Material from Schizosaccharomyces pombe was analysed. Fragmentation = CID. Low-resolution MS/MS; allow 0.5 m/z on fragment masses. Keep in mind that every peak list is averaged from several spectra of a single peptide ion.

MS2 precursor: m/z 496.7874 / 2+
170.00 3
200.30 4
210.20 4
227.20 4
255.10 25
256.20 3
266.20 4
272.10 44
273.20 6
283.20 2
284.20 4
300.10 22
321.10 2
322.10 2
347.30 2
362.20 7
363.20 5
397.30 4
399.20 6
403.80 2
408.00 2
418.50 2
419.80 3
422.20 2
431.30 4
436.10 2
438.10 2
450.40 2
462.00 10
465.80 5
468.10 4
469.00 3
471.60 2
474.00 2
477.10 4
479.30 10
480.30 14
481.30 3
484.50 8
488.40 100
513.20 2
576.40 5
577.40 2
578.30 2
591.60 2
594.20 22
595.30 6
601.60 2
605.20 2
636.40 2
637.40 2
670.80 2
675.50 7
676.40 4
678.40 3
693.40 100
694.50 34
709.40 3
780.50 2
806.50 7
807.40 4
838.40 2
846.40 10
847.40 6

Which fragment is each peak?
284.20 → y2
480.30 → y4
594.20 → y5
693.40 → y6
806.50 → y7
300.10 → b2
399.20 → b3
513.20 → b4
709.40 → b6
846.40 → b7
266.20 → y2-H2O
272.10 → a2
481.30 → y4 iso1
595.30 → y5 iso1
694.50 → y6 iso1
807.40 → y7 iso1
847.40 → b7 iso1

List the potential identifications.
WIVNPVHK
Match confidence: 99%

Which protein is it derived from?
Large ribosomal subunit protein eL15A (rpl15, O74895), residues 150 to 157 (not unique: other genes encoding it, 1).

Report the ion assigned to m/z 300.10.
m/z 300.10 is b2: the first 2 residues (WI), charge 1+.

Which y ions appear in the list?
y2, y4, y5, y6 and y7.